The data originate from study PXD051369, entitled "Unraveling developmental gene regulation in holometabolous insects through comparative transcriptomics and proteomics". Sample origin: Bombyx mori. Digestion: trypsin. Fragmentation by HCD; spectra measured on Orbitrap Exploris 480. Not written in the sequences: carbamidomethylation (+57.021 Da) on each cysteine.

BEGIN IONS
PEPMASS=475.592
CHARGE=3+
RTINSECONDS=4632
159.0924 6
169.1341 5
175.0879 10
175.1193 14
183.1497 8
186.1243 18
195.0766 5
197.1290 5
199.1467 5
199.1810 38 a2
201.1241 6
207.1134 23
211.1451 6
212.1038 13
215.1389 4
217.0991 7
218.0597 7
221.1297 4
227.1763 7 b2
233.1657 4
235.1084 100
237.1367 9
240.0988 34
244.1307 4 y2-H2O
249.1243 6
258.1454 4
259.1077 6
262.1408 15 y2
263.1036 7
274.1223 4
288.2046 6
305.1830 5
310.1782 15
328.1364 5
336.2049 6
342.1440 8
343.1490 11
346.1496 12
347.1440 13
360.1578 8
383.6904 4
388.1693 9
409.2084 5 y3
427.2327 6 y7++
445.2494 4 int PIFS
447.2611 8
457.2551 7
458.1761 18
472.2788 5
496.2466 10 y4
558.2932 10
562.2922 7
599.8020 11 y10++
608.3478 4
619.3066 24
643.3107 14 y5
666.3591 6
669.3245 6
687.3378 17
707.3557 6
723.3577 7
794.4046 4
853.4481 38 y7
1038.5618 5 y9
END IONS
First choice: IICGKPIFSFDK
Conf.: very high
Modifications: only the fixed ones; Calculated mass: 1423.7534 Da; Explained intensity: 22%; Cleavages seen: 7 of 11; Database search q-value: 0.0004; Protein match: Peptidase S1 domain-containing protein (A0A8R1WIG0); Observed mass: 1423.754 Da; Residues the ladder does not order: G4-K5, P6-I7, D11-K12